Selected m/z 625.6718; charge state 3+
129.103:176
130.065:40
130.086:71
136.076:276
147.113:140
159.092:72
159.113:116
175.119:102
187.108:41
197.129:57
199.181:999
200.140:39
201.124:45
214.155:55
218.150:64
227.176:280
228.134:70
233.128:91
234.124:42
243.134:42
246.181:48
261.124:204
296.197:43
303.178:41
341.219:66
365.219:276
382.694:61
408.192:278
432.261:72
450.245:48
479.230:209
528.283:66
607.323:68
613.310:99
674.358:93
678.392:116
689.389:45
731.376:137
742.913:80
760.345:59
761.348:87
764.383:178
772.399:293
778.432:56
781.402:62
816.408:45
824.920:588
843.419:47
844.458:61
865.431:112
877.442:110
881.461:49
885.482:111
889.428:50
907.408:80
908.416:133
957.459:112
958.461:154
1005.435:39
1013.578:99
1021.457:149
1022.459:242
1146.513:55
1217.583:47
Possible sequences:
  LISVDGNYKLPQDWVK: 99%
Chemical formula: C87H135N21O25
Theoretical neutral mass: 1873.9938 Da
Share of listed intensity explained: 47%
Cleavages seen: 10 of 15
Precursor neutral mass: 1873.994 Da
What each peak is: 129.103 [y1-H2O]; 130.086 [y1-NH3]; 136.076 [imm(Y)]; 147.113 [y1]; 159.092 [imm(W)]; 159.113 [SV-CO internal]; 187.108 [SV internal]; 199.181 [a2]; 201.124 [IS internal]; 227.176 [b2]; 246.181 [y2]; 296.197 [b3-H2O]; 432.261 [y3]; 674.358 [y11 2+]; 772.399 [y6]; 781.402 [y13 2+]; 816.408 [y14-NH3 2+]; 824.920 [y14 2+]; 881.461 [y15 2+]; 885.482 [y7]; 1013.578 [y8]

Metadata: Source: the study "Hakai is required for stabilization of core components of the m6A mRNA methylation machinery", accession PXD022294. Taxon: Drosophila melanogaster. Sample details: strain: S2R+; material: cells; genotype: control knockdown (lacZ dsRNA). The proteins had been digested by trypsin. The fragmentation method was HCD, and the measurements were made on Q Exactive Plus.